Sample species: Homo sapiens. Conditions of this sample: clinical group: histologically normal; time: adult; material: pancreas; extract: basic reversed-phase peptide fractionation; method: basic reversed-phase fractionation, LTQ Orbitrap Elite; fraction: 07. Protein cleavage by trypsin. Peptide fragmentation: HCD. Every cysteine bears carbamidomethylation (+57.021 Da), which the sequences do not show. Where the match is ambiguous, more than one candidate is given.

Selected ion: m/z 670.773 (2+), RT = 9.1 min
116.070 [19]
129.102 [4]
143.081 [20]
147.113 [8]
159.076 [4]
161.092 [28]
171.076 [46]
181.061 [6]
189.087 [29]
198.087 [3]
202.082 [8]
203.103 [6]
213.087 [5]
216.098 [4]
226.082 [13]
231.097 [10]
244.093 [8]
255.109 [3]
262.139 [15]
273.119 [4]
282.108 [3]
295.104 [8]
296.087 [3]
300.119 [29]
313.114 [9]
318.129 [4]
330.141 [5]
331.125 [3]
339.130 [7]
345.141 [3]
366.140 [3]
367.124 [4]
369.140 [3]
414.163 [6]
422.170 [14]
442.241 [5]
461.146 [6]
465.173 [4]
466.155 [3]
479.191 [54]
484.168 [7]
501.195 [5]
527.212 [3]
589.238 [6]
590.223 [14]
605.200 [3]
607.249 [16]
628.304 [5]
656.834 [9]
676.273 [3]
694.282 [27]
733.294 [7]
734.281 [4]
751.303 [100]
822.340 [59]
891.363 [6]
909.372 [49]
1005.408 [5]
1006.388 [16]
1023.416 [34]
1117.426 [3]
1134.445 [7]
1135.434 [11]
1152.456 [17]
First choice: STENSAGSQGCDK (very high, 99%)
Mods: only the fixed ones
Chemical formula: C49H81N17O25S
Monoisotopic mass: 1339.5310 Da
Bond coverage: 11 of 12
Species: Homo sapiens
Precursor neutral mass: 1339.531 Da
Fragment annotation:
129.102  y1-H2O
147.113  y1
159.076  SA internal
161.092  a2
171.076  b2-H2O
189.087  b2
198.087  SQ-H2O internal
202.082  NS internal
203.103  TE-CO internal
213.087  TE-H2O internal
216.098  SQ internal
226.082  EN-H2O internal
231.097  TE internal
244.093  EN internal
255.109  NSA-H2O internal
262.139  y2
273.119  NSA internal
300.119  b3-H2O
313.114  ENS-H2O internal
318.129  b3
330.141  NSAG internal
331.125  ENS internal
339.130  y6-NH3^2
345.141  TEN internal
414.163  b4-H2O
422.170  y3
461.146  QGCD internal
479.191  y4
501.195  b5-H2O
589.238  y5-H2O
590.223  y5-NH3
607.249  y5
676.273  y6-H2O
694.282  y6
733.294  y7-H2O
751.303  y7
822.340  y8
891.363  y9-H2O
909.372  y9
1005.408  y10-H2O
1006.388  y10-NH3
1023.416  y10
1134.445  y11-H2O
1135.434  y11-NH3
1152.456  y11